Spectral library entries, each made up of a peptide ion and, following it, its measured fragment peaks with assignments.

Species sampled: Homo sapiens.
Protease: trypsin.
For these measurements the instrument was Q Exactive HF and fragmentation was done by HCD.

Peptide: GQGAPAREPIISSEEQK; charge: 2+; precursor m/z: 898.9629
129.103 = 20 [y1-H2O]
130.087 = 10 [y1-NH3]
136.075 = 5
146.700 = 4
147.112 = 16 [y1]
158.092 = 5 [a2]
175.119 = 36
186.089 = 6 [b2]
208.957 = 4
212.102 = 6
212.880 = 23
239.150 = 5
240.134 = 7 [internal APA]
243.108 = 17 [b3]
257.160 = 16 [y2-H2O]
258.144 = 21 [y2-NH3]
259.143 = 7
275.171 = 27 [y2]
286.150 = 11 [a4]
303.967 = 19
313.728 = 5
314.143 = 8 [b4]
351.380 = 4
359.171 = 5
369.178 = 6
386.203 = 21 [y3-H2O]
402.215 = 8
404.215 = 11 [y3]
413.215 = 6
417.177 = 8
418.240 = 17
433.155 = 7 [internal SSEE]
458.298 = 7
506.233 = 5
516.801 = 28
533.256 = 5 [y4]
572.293 = 7
597.266 = 6
620.290 = 12 [y5]
631.718 = 5
661.364 = 14
681.795 = 5
707.323 = 26 [y6]
712.428 = 11
725.349 = 6
742.383 = 15 [y13++]
753.370 = 6 [b15-NH3++]
767.386 = 22 [b8]
768.373 = 6
772.324 = 8
806.415 = 8 [y15++]
820.402 = 12 [y7]
826.389 = 7
833.419 = 29
836.397 = 7
837.378 = 9
855.389 = 27
862.910 = 6
864.404 = 6
877.436 = 9
877.922 = 12
881.430 = 100
882.414 = 95
883.404 = 6
889.939 = 28 [p-H2O++]
890.449 = 53 [p-NH3++]
942.455 = 5
965.450 = 19
977.513 = 17 [b10]
1030.529 = 9 [y9]
1032.592 = 39
1062.612 = 9
1090.609 = 29 [b11]
1137.498 = 12
1177.628 = 6 [b12]
1178.619 = 8
1225.070 = 5
1264.677 = 6 [b13]
1266.535 = 7
1283.571 = 8
1338.705 = 6
1365.696 = 8
1379.630 = 5
1380.602 = 8
1393.692 = 18 [b14]
1395.685 = 5
1483.769 = 9 [y13]
1494.739 = 7
1522.752 = 45 [b15]
1650.830 = 6 [b16]
1651.808 = 8
ID confidence: 0.99

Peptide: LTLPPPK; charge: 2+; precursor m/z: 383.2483
120.081 = 58
126.055 = 5
128.107 = 9
129.102 = 60 [y1-H2O]
130.065 = 7
130.086 = 31 [y1-NH3]
132.080 = 9
136.076 = 18
142.123 = 10
143.118 = 9
147.113 = 40 [y1]
152.107 = 5
158.092 = 6
159.091 = 20
169.133 = 10
170.060 = 32
171.113 = 7
173.129 = 47
175.119 = 31
180.102 = 8
183.113 = 8
183.149 = 10
186.124 = 7
187.088 = 7
187.144 = 24 [a2]
195.113 = 7
197.129 = 24 [b2-H2O]
201.123 = 25
204.134 = 29
209.103 = 7
211.143 = 6
212.875 = 11
215.139 = 26 [b2]
219.639 = 9 [y4++]
226.119 = 14
229.118 = 5
233.165 = 27
243.135 = 8
244.130 = 10
244.165 = 19 [y2]
251.150 = 7
251.643 = 15
255.148 = 10
261.156 = 43
262.152 = 13
270.107 = 5
272.176 = 19
285.135 = 10
292.140 = 7
301.180 = 31
302.190 = 5
303.941 = 5
303.982 = 9
305.183 = 23
310.214 = 7 [b3-H2O]
320.135 = 42
338.145 = 30
341.219 = 55 [y3]
351.205 = 6
357.172 = 5
366.179 = 5
372.185 = 37
373.686 = 4
374.181 = 19
375.235 = 9
375.694 = 8
389.213 = 4
390.197 = 21
405.224 = 21
423.233 = 5
433.219 = 66
435.193 = 5
438.271 = 100 [y4]
451.228 = 25
468.245 = 23
486.263 = 8
488.258 = 7
503.281 = 37
506.274 = 13
518.248 = 6
519.246 = 8
520.301 = 5
524.254 = 5
530.273 = 12
538.344 = 6
548.284 = 8
551.355 = 18 [y5]
581.328 = 17
589.307 = 5
590.315 = 5
618.311 = 9
629.341 = 12
643.293 = 4
647.334 = 7
651.346 = 30
652.387 = 9
653.382 = 13
675.306 = 5
716.369 = 5
717.370 = 7
ID confidence: 0.98

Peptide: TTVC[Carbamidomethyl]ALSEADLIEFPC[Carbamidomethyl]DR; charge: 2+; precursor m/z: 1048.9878
120.081 = 12 [F immonium]
126.055 = 6
129.102 = 14
130.086 = 5
136.076 = 11
138.055 = 12
147.113 = 6
157.078 = 4
163.060 = 5
168.065 = 8
173.128 = 9
175.119 = 27 [y1]
183.149 = 5
185.092 = 8 [b2-H2O]
185.165 = 7
201.124 = 11
203.102 = 6 [b2]
204.086 = 19
204.134 = 7
226.118 = 6
228.134 = 4
229.117 = 5
232.074 = 6
240.134 = 5
260.106 = 5
261.122 = 6
282.180 = 4
284.160 = 15 [b3-H2O]
303.976 = 16
321.191 = 5
327.166 = 8
331.143 = 9 [internal VC[Carbamidomethyl]A]
339.202 = 6
345.160 = 9 [internal C[Carbamidomethyl]AL]
362.170 = 6
414.180 = 7
429.239 = 5
456.208 = 7
462.198 = 5 [b4]
500.247 = 5
515.229 = 9 [b5-H2O]
530.203 = 6 [y4-NH3]
533.237 = 6 [b5]
547.229 = 61 [y4]
551.281 = 6
555.276 = 9
573.290 = 8
610.300 = 6
628.311 = 7 [b6-H2O]
668.360 = 4
694.298 = 37 [y5]
707.385 = 24
771.436 = 6
823.339 = 34 [y6]
833.410 = 4
844.412 = 5
914.394 = 5
915.428 = 5 [b9-H2O]
936.427 = 22 [y7]
942.385 = 9
943.505 = 5
984.455 = 7
1021.525 = 4
1031.471 = 8
1032.493 = 4 [y8-NH3]
1041.511 = 6
1046.047 = 4
1061.483 = 6
1075.582 = 6
1076.573 = 10
1138.566 = 5
1143.583 = 6
1143.913 = 9
1144.242 = 8
1144.565 = 7
1161.562 = 4 [b11]
1164.540 = 22 [y9]
1170.557 = 5
1175.623 = 5
1176.599 = 7
1235.565 = 21 [y10]
1255.639 = 12
1276.675 = 5
1337.742 = 12
1339.687 = 6
1364.624 = 16 [y11]
1365.604 = 11
1372.722 = 6
1413.758 = 100
1414.745 = 9
1451.645 = 42 [y12]
1526.816 = 6
1556.802 = 5
1564.735 = 17 [y13]
1635.761 = 10 [y14]
1637.793 = 4
1655.884 = 5
1698.892 = 5
1795.775 = 6 [y15]
1796.804 = 7
ID confidence: 0.99